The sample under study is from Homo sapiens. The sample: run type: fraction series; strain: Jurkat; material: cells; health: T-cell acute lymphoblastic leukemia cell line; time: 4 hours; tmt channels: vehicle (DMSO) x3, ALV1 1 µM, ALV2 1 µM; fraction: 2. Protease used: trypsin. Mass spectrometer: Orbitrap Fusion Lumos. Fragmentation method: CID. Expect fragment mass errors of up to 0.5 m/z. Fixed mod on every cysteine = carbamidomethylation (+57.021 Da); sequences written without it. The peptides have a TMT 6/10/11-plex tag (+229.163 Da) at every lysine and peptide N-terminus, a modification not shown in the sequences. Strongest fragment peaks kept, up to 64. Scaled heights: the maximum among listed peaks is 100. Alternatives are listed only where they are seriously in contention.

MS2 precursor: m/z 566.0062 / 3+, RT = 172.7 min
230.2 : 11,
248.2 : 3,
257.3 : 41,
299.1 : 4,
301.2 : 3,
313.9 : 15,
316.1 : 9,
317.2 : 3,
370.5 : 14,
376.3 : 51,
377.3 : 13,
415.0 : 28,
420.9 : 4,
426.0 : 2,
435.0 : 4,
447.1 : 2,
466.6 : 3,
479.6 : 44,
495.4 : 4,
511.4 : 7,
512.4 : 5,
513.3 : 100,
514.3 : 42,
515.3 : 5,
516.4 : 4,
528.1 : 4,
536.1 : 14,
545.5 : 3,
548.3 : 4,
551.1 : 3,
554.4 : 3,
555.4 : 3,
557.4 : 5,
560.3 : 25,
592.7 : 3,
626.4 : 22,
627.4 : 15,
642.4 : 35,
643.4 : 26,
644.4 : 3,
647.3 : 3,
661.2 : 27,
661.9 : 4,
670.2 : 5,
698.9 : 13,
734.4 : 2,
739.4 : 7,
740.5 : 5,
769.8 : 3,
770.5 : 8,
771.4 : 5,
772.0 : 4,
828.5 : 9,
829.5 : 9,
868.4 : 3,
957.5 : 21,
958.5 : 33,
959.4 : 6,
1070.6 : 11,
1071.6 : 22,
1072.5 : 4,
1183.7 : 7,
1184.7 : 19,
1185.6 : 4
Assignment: APLMWELIHK - high
PTMs: only the fixed ones; Chemical formula: C75[13C]8H132N16[15N]2O17S; Error: +1.2 ppm; Matched intensity: 66%; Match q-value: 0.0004; From protein: 12S rRNA N(4)-cytidine methyltransferase METTL15 (METTL15, A6NJ78); Species: Homo sapiens; Order not shown by the fragments: P2-L3
Peaks accounted for:
257.3,y(2)++
301.2,b(1)+
313.9,y(3)++
370.5,y(4)++
376.3,y(1)+
377.3,y(1)+ M+1
415.0,b(5)++
435.0,y(5)++
479.6,b(6)++
495.4,y(2)-H2O+
511.4,b(3)+
513.3,y(2)+
514.3,y(2)+ M+1
536.1,b(7)++
560.3,precursor-H2O+++
626.4,y(3)+
642.4,b(4)+
661.2,b(9)++
739.4,y(4)+
828.5,b(5)+
868.4,y(5)+
957.5,b(6)+
1070.6,b(7)+
1183.7,b(8)+